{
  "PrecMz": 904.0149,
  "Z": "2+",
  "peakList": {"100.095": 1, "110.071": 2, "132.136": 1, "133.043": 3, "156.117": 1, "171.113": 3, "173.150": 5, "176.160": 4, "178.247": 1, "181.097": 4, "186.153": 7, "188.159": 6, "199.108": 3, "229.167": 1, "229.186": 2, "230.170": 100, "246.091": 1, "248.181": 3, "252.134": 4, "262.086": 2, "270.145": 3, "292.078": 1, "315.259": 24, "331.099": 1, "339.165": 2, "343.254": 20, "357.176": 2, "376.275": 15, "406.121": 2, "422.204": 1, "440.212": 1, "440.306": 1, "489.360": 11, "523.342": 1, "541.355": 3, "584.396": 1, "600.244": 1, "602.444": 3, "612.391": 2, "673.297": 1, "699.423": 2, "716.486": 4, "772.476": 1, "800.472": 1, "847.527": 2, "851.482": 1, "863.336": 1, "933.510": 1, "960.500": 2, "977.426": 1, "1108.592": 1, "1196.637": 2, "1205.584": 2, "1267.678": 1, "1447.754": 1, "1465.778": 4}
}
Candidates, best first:
* (+229.16)-LPTASTC(+57.02)MNLLK(+229.16) (99%)
Modified residues: a TMT 6/10/11-plex tag on the N-terminus, carbamidomethylation on C7 and a TMT 6/10/11-plex tag on K12; Calculated monoisotopic mass: 1806.0149 Da; Precursor mass error: +0.2 ppm; Backbone bonds with an ion: 11 of 11; From protein: Ubiquitin-protein ligase E3C (UBE3C, Q15386); Protein positions: 1045-1056; Organism: Homo sapiens; Observed mass: 1806.015 Da
Matched peaks: immonium C(cam) at 133.04 | intact tag at 230.17 | int PTA-H2O at 252.13 | int PTA at 270.15 | a_1 at 315.26 | b_1 at 343.25 | int PTAS at 357.18 | y_1 at 376.28 | int C(+57.02)MN at 406.12 | b_2 at 440.31 | y_2 at 489.36 | b_3-H2O at 523.34 | b_3 at 541.36 | a_4 at 584.40 | y_3 at 602.44 | b_4 at 612.39 | b_5 at 699.42 | y_4 at 716.49 | a_6 at 772.48 | b_6 at 800.47 | y_5 at 847.53 | b_7 at 960.50 | b_9 at 1205.58 | y_11-NH3 at 1447.75

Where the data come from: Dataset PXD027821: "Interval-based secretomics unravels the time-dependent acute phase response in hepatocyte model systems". Sample organism: Homo sapiens. Recorded for this sample: material: secretome (cell culture supernatant). Protease: trypsin. Measured on Q Exactive.